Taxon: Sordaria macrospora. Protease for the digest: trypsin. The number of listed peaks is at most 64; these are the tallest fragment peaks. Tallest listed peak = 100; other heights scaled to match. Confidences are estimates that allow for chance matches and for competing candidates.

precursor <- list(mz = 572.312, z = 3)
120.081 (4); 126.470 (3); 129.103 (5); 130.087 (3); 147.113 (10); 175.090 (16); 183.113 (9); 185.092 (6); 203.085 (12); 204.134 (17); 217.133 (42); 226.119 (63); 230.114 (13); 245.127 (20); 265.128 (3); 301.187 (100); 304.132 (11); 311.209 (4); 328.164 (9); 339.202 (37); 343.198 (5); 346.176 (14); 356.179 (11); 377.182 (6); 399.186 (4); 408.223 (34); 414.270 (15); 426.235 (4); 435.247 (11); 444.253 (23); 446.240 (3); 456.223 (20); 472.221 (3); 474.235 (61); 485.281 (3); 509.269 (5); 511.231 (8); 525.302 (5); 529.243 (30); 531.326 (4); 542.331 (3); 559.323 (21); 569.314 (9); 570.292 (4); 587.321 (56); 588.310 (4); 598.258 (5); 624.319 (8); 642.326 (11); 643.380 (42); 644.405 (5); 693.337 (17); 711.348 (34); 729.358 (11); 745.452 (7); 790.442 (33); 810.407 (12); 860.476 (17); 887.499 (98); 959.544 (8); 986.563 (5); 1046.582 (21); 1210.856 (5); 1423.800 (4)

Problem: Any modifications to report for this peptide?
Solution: No, none.

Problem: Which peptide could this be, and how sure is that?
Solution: MATPQLSVPFTQIPGK
Reliability: confident

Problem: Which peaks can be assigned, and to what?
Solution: 147.113 [y1] | 204.134 [y2] | 301.187 [y3] | 414.270 [y4] | 542.331 [y5] | 643.380 [y6] | 790.442 [y7] | 887.499 [y8] | 444.253 [y8++] | 986.563 [y9] | 203.085 [b2] | 304.132 [b3] | 529.243 [b5] | 642.326 [b6] | 729.358 [b7] | 129.103 [y1-H2O] | 130.087 [y1-NH3] | 525.302 [y5-NH3] | 435.247 [y8-H2O++] | 511.231 [b5-H2O] | 624.319 [b6-H2O] | 711.348 [b7-H2O] | 810.407 [b8-H2O] | 175.090 [a2] | 217.133 [internal PF-CO] | 226.119 [internal PQ] | 230.114 [internal TQ] | 245.127 [internal PF] | 328.164 [internal PFT-H2O] | 339.202 [internal PQL] | 343.198 [internal TQI] | 346.176 [internal PFT] | 377.182 [internal FTQ] | 426.235 [internal PQLS] | 474.235 [internal PFTQ] | 587.321 [internal PFTQI] | 120.081 [imm F]

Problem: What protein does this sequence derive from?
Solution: Amidase domain-containing protein (SMACR_06652, A0A8S8ZT50), residues 449 to 464.

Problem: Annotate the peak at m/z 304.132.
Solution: m/z: 304.132 | Ion: b3 | Description: the first 3 residues (MAT), charge 1+

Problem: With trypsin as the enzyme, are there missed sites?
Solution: None.